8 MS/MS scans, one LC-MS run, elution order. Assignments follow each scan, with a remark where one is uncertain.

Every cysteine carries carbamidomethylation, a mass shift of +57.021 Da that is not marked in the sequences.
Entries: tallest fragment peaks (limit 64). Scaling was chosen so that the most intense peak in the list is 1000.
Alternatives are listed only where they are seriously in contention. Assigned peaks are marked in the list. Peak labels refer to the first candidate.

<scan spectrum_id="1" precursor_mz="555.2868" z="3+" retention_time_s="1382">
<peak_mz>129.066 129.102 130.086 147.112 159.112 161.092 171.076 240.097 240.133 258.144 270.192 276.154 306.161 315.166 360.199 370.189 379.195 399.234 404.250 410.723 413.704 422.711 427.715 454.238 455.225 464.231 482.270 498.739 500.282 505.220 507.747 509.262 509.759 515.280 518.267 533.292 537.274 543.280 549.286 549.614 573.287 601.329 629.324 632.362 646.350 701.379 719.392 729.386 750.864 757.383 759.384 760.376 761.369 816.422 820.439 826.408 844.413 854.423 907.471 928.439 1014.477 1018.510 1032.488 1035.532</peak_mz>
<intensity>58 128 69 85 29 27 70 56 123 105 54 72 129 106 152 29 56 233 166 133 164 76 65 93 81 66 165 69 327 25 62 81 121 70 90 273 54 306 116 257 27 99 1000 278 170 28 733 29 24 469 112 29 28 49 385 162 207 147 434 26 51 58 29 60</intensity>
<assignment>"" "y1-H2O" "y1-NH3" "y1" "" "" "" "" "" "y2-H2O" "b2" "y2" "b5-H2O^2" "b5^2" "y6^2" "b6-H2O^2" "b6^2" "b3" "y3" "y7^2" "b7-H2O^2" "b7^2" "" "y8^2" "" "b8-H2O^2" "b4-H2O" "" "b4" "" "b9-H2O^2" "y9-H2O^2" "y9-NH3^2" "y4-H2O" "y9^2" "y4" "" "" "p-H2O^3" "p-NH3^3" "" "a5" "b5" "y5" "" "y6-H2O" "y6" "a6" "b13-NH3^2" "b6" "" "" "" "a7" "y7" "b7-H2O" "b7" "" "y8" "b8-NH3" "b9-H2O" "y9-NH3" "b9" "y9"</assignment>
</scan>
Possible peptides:
- RIETEQSTSVEKEK (confidence 99%)
Precursor neutral mass: 1662.839 Da

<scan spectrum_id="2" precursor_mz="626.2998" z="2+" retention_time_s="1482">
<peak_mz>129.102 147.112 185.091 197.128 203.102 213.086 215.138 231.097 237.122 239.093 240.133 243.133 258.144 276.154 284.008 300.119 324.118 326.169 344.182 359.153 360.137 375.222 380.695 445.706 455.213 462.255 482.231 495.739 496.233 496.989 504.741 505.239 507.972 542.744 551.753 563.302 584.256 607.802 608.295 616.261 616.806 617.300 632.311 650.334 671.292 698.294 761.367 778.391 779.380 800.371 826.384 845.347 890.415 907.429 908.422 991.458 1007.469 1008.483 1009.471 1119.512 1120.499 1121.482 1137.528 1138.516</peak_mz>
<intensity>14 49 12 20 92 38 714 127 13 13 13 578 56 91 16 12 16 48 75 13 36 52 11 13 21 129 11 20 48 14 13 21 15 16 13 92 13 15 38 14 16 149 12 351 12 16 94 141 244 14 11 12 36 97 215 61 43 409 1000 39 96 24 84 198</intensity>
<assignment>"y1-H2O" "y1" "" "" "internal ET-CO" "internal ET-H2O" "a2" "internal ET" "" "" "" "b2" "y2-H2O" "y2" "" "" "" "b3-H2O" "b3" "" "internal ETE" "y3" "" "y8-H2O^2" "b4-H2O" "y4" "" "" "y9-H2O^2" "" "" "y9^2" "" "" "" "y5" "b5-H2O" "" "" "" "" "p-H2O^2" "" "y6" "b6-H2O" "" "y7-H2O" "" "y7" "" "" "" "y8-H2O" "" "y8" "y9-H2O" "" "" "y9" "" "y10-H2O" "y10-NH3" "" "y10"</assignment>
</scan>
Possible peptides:
- IETEQ[Deamidated]STSVEK (confidence 99%)
Precursor neutral mass: 1250.585 Da

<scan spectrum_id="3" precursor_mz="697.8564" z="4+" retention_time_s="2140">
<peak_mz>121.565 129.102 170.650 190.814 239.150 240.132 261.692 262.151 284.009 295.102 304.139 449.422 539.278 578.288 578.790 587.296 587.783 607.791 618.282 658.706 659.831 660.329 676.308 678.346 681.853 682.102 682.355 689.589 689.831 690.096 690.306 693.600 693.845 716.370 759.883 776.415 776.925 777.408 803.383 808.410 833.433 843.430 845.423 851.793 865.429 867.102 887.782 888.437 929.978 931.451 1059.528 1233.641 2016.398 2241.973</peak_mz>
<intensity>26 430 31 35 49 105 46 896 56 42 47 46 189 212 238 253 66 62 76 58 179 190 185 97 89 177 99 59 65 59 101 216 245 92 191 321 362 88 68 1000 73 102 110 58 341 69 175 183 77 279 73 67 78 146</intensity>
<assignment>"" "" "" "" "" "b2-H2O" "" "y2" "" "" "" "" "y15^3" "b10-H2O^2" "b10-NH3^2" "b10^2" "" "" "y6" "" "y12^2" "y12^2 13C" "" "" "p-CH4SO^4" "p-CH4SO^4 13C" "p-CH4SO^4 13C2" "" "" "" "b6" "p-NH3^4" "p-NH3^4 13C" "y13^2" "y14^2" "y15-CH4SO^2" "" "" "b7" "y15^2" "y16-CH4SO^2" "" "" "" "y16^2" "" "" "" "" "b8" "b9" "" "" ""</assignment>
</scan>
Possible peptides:
- KEATEMLQKNPSLGNM[Oxidation]ILRPGSDSR (confidence 90%)
Precursor neutral mass: 2787.396 Da

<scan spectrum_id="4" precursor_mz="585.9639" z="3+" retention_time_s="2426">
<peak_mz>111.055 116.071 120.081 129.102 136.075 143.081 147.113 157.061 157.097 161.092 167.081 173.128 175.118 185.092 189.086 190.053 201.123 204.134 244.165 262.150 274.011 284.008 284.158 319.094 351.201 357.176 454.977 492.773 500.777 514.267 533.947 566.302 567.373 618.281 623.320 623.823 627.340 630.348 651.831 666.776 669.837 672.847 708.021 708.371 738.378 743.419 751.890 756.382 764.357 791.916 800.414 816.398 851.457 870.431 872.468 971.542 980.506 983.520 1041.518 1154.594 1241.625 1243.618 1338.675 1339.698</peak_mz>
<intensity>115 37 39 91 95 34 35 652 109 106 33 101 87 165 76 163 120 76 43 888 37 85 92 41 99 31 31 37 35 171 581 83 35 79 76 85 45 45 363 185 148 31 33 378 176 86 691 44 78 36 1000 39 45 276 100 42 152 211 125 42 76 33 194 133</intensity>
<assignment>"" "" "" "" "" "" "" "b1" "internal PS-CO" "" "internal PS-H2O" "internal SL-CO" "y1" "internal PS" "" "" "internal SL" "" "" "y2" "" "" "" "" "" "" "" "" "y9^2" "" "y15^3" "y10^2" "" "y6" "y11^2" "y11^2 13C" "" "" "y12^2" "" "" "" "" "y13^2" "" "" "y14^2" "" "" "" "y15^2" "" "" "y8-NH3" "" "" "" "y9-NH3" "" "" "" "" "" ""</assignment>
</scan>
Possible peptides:
- [Acetyl]-NPSLGNMILRPGSDSR (confidence 99%)
Precursor neutral mass: 1754.870 Da

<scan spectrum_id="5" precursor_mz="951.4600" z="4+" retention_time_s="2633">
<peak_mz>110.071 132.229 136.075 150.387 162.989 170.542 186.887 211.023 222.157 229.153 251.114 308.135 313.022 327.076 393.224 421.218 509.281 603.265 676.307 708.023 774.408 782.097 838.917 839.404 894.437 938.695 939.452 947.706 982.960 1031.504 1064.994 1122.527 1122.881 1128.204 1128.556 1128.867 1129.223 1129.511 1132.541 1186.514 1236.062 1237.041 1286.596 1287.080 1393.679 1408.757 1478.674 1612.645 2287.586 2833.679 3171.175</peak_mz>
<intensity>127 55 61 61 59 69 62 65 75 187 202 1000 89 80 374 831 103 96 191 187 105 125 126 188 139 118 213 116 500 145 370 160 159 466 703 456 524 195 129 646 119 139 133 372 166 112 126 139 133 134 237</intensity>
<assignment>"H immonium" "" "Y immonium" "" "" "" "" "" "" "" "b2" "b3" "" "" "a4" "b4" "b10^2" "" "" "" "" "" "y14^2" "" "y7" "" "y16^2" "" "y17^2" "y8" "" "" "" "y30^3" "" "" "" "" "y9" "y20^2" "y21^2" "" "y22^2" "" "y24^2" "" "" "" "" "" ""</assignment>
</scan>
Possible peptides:
- [Acetyl]-AHGIPSQGKVTITVDEYSSNPTQAFTHYNINQSR (confidence 90%)
Precursor neutral mass: 3801.811 Da

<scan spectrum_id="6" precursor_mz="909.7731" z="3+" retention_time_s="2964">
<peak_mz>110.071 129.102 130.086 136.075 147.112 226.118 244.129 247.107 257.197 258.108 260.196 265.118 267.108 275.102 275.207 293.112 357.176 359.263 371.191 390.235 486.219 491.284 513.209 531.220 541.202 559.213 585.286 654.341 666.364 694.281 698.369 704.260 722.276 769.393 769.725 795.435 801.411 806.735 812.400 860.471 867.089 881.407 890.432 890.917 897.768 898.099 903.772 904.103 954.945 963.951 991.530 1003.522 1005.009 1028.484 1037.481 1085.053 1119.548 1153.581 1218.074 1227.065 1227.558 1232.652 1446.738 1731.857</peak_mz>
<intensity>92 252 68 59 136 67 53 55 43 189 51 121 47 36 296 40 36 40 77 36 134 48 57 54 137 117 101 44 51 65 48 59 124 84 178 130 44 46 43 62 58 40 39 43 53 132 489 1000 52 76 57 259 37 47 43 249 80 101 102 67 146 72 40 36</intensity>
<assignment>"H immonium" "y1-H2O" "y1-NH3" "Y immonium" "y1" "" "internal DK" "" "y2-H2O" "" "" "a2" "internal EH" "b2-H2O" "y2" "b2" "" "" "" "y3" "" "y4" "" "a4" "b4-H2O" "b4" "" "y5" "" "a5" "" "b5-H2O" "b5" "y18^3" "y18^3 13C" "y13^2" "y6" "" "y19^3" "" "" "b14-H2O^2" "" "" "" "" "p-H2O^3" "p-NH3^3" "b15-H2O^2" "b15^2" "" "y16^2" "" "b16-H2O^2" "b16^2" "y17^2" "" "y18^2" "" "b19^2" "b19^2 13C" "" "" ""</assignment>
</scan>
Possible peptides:
- EYEHYWTELRGTTLFFYTDKK (confidence 99%)
Precursor neutral mass: 2726.297 Da

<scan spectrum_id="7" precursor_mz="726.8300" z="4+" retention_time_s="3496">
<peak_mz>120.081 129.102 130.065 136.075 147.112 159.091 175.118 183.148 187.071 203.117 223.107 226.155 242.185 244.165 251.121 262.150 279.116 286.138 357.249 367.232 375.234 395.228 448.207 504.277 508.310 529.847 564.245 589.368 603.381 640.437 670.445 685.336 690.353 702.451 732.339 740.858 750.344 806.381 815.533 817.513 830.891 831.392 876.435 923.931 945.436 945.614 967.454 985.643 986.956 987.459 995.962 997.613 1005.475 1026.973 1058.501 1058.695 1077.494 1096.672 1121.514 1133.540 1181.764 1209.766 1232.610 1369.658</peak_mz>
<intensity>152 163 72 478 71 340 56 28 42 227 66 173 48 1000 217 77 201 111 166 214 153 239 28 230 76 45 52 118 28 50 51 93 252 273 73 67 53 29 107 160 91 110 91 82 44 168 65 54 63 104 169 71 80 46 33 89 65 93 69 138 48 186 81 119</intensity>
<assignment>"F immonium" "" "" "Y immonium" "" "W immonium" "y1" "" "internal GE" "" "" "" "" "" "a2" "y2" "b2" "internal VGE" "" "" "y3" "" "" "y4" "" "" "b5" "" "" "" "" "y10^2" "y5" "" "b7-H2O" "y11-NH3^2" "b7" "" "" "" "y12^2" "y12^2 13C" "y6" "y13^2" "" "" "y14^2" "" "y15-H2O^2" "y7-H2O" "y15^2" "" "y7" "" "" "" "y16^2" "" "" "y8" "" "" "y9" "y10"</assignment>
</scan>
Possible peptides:
- FMVGEVSYGSWYQHVQEWWELSR as its M+1 isotope (confidence 90%)
Precursor neutral mass: 2903.291 Da (M+1 peak)

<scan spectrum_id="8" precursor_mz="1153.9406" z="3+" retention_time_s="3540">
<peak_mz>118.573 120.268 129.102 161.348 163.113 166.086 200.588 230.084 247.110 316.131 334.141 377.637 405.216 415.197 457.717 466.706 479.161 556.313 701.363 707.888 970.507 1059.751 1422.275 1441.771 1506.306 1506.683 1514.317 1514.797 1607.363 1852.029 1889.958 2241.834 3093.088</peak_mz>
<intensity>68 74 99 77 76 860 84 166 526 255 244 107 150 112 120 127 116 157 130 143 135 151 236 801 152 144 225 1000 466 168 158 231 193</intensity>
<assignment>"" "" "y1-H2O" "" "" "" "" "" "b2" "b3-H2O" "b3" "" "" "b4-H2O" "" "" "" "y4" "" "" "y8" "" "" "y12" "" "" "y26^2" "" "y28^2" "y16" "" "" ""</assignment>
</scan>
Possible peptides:
- VM[Oxidation]SVGQNYTIELEKPVTLPNLFSVIDYFVK (confidence 60%)
- other (confidence 40%)
Precursor neutral mass: 3458.800 Da

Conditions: Taxon: Homo sapiens. Enzymatic digestion was performed using trypsin. For these spectra the fragmentation method was HCD.